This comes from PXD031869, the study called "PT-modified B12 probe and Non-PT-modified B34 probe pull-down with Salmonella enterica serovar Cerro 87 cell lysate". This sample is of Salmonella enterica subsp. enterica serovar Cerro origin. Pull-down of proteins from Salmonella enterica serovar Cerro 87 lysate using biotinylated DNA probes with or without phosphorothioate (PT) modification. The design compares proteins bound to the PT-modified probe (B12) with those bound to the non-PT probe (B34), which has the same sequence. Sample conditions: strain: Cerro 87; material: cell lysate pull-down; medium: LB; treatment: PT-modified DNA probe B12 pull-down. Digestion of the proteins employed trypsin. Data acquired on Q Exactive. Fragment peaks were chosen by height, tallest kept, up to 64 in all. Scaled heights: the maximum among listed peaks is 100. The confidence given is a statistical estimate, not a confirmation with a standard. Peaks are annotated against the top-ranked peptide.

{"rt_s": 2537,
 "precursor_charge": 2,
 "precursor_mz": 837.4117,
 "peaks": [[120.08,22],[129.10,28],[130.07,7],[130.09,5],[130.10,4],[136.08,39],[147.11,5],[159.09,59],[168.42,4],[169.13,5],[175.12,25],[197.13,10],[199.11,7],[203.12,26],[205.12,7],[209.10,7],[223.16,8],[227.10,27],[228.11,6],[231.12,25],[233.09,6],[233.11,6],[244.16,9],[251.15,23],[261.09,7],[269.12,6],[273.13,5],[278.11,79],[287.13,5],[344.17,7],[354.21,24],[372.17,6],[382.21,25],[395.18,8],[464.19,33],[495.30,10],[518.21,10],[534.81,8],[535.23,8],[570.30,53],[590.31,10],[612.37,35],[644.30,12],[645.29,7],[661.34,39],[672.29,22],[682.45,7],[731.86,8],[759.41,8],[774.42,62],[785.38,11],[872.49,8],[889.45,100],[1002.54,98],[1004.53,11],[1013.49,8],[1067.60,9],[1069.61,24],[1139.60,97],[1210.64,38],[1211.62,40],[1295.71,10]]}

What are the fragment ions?
175.12 is y1 +R; 590.31 is y5; 661.34 is y6 +A; 774.42 is y7 +I; 889.45 is y8 +D; 1002.54 is y9 +L; 1139.60 is y10 +H; 570.30 is y10++; 1210.64 is y11 +A; 278.11 is b2 +YN; 464.19 is b3 +W; 535.23 is b4 +A; 672.29 is b5 +H; 785.38 is b6 +L; 1013.49 is b8 +DI; 344.17 is y2-NH3; 261.09 is b2-NH3; 518.21 is b4-NH3; 644.30 is a5; 209.10 is internal AH; 223.16 is internal HL-CO; 251.15 is internal HL; 372.17 is internal NWA; 395.18 is internal WAH; 136.08 is immonium Y; 159.09 is immonium W

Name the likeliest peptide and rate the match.
YNWAHLDIAGTAWR - confident, 99%